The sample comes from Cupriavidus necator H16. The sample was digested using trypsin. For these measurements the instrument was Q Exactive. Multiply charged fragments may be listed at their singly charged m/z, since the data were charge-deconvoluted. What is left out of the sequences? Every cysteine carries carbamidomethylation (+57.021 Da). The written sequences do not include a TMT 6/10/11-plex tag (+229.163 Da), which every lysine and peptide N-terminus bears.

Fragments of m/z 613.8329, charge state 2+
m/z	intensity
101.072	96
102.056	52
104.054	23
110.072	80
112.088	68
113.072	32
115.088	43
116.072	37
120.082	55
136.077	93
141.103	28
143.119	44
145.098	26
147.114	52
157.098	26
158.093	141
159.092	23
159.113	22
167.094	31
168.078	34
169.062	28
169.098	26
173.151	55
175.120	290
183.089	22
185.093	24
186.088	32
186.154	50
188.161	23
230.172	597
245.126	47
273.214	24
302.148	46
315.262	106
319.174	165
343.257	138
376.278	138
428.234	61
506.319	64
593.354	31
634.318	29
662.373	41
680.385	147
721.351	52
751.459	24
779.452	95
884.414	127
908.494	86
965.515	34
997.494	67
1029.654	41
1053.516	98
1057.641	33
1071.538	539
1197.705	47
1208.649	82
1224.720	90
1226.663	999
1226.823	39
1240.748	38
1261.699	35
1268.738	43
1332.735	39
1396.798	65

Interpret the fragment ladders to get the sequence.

Given a precursor m/z of 613.8329 and a charge of 2+, the neutral mass equals 1225.651 Da.

From the C-terminus, the y series, with water plus one proton (19.018) as its origin:
y1 175.120: +156.102 = R
y3 319.174: +144.054 = tentatively G + S, order unknown
y? 634.318: +315.144 = residues left unassigned
y? 721.351: +87.033 = S
y? 884.414: +163.063 = Y
Delta (MH+ - last y): 342.24 = L/I with the terminal +229.16

b ladder (N-terminus first), start = proton (1.007):
b1 343.257: +342.250 = L/I with the terminal +229.16
b2 506.319: +163.062 = Y
b3 593.354: +87.035 = S
b4 680.385: +87.031 = S
b5 779.452: +99.067 = V
b6 908.494: +129.042 = tentatively E
b7 965.515: +57.021 = G
Taking water and the last b ion from MH+ leaves 243.13 = tentatively R + S, order unknown

Across the two ladders, b 965.515 to the complement of y 175.120: 87.03 = S

These singly charged ions give only part of the sequence: LYSSV[gap 129.042]GSR. L stands for leucine or isoleucine, which have the same mass.

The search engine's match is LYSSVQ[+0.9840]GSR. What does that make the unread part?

129.042 Da is Q[+0.9840], whose residues add up to 129.043.
Peptide mass: 1225.651 Da (calculated).

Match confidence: 99%
Interpreted peaks: 175.120 (y1), 319.174 (y3), 634.318 (y6), 721.351 (y7), 884.414 (y8), 343.257 (b1), 506.319 (b2), 593.354 (b3), 680.385 (b4), 779.452 (b5), 908.494 (b6), 965.515 (b7), 158.093 (y1-17), 245.126 (y2-17), 302.148 (y3-17), 662.373 (b4-18), 315.262 (a1), 751.459 (a5), 1226.663 (prec), 112.088 (R-17 immonium), 136.077 (Y immonium), 230.172 (cleaved tag)